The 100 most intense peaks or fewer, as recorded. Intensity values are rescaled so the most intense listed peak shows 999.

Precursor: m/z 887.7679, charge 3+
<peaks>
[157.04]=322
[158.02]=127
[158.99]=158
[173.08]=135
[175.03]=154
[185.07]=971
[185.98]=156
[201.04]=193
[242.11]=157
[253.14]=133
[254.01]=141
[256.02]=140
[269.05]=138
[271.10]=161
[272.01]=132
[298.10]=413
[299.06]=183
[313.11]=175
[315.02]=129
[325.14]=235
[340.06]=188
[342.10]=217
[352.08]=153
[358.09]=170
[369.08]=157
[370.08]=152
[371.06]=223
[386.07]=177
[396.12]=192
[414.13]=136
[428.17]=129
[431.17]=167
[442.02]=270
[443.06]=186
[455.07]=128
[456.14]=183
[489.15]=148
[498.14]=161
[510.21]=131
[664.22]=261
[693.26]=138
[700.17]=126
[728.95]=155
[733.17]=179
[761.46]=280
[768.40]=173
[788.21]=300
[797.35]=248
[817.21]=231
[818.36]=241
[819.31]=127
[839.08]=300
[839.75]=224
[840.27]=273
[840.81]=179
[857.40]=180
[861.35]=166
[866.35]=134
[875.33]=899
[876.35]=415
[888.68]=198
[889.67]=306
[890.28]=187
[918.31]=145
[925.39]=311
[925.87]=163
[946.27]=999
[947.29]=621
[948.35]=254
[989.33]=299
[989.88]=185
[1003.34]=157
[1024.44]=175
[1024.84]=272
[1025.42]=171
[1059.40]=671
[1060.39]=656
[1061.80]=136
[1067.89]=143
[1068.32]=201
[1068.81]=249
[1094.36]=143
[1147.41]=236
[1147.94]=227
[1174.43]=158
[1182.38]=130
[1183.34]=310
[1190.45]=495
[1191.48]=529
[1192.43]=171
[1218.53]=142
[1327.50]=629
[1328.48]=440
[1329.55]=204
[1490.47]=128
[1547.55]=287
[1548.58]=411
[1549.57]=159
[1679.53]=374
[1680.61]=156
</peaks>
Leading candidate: IALAGTSAGAAVMGYHMIAGGGSGSSPNR [99%]
Mass error: +0.7 ppm
Bonds covered: 18 of 28
Protein's organism: Trichodesmium erythraeum
Residues whose order the peaks leave open: I1-A2, G5-T6, G9-A10, A11-V12, G21-S26, P27-N28
Assigned peaks: 946.27 = y11, 185.07 = b2, 875.33 = y10, 1059.40 = y12, 1327.50 = y14, 947.29 = y11 13C, 1190.45 = y13, 1328.48 = y14 13C, 876.35 = y10 13C, 298.10 = b3, 157.04 = a2 or y1-18, 925.39 = y19(2+), 989.33 = y21(2+), 1547.55 = y16, 1024.84 = y22(2+), 664.22 = y14(2+), 818.36 = y9, 1147.41 = y25(2+), 839.75 = y17(2+), 456.14 = y4-17, 386.07 = y3, 369.08 = b4 or y3-17, 175.03 = y1, 1067.89 = y23(2+), 866.35 = b11-18, 1182.38 = y26(2+), 1490.47 = y15, 819.31 = y9 13C

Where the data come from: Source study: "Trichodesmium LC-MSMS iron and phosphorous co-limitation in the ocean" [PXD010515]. Sampled organism(s): Trichodesmium erythraeum IMS101. The sample: strain: IMS101. Digestion: trypsin. MS used: Orbitrap Fusion. Fragment masses are of low resolution, good to about 0.5 m/z.